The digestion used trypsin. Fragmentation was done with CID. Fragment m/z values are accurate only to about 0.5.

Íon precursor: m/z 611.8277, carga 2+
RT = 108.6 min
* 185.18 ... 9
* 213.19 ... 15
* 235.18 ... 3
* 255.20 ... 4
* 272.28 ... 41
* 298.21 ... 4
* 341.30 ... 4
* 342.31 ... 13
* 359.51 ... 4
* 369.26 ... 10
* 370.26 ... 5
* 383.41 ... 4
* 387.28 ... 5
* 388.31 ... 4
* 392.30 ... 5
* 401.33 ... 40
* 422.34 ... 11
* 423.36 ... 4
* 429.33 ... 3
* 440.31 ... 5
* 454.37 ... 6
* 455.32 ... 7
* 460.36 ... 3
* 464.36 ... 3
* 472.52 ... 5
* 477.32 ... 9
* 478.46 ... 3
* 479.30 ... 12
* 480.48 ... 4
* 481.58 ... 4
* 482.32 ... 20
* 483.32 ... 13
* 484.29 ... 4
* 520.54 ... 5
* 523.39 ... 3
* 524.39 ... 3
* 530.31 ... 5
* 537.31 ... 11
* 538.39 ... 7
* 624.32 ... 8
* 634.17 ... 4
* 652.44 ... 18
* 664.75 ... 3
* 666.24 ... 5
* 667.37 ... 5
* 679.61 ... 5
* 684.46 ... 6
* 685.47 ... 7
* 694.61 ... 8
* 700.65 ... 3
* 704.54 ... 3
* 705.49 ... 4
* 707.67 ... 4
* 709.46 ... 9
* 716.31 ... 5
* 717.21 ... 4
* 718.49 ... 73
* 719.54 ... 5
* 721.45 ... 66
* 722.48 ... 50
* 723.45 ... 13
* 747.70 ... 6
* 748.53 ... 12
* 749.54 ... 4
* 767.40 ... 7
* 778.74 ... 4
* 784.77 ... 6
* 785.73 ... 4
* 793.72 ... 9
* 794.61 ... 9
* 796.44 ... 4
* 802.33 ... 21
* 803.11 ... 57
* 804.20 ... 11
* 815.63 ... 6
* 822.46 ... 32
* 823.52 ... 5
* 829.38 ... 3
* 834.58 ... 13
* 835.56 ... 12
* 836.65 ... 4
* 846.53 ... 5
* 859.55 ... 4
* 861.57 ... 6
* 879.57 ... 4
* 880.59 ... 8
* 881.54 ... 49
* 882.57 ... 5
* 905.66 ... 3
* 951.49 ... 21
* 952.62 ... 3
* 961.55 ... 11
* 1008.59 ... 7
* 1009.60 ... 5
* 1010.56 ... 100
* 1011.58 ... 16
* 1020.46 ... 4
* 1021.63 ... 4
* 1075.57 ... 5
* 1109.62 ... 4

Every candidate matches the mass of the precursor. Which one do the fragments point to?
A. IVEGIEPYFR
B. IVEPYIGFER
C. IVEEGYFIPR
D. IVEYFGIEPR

D fits best. Matched b and y ions by option: 5 for A, 7 for B, 7 for C and 13 for D.

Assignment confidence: 99%
Interpreted peaks:
185.18  a2
213.19  b2
255.20  y2-NH3
272.28  y2
342.31  b3
401.33  y3
477.32  a4
652.44  b5
709.46  b6
718.49  y6
719.54  y6 isotope
822.46  b7
823.52  b7 isotope
881.54  y7
882.57  y7 isotope
951.49  b8
952.62  b8 isotope
1010.56  y8
1011.58  y8 isotope
1109.62  y9